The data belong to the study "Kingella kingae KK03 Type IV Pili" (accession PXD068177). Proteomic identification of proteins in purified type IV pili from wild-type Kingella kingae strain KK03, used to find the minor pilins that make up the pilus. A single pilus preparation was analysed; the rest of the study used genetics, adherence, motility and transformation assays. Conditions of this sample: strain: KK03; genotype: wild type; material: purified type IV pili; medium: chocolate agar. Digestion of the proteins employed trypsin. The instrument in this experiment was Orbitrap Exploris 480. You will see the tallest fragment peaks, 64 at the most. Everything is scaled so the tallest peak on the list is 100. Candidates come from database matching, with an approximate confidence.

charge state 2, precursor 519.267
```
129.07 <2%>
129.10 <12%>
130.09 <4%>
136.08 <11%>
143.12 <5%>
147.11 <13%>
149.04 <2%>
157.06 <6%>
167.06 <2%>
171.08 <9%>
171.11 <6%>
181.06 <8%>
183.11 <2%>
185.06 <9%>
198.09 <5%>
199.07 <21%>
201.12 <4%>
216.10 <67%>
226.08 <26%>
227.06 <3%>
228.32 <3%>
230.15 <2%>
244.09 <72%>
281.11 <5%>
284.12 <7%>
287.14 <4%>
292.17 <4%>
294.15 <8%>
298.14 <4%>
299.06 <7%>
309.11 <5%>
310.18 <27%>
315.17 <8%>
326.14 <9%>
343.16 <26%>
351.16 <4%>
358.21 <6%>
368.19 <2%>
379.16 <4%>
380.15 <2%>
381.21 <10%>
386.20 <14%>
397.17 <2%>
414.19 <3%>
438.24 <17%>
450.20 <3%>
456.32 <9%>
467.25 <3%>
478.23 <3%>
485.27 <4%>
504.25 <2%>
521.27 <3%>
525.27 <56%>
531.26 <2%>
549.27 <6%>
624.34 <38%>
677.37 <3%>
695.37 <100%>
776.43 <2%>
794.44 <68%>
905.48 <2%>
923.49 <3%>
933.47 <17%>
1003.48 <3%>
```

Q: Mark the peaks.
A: {"y7": 695.37, "b2": 244.09, "y8": 794.44, "a2": 216.10, "y5": 525.27, "y6": 624.34, "y2": 310.18, "b3": 343.16, "b2-H2O": 226.08, "y4": 438.24, "y1": 147.11, "y1-H2O": 129.10, "imm(Y)": 136.08, "y3": 381.21, "b3-NH3": 326.14, "a3": 315.17, "VA internal": 171.11, "VA-CO internal": 143.12, "y2-H2O": 292.17, "SGAY internal": 379.16, "y1-NH3": 130.09, "y9": 923.49, "y7-H2O": 677.37, "b4-NH3": 397.17, "GA internal": 129.07, "y8-H2O": 776.43, "y9-H2O": 905.48}

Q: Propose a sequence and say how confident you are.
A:
1. NEVAVSGAYK	99%

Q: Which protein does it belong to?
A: Porin (porB_1, A0AAX2J0H0), residues 264 to 273; number of other genes with the same peptide: 1.

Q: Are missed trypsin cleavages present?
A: No, none.

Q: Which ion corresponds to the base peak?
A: The annotation at m/z 695.37 is y7, which stands for the last 7 residues (AVSGAYK), charge 1+.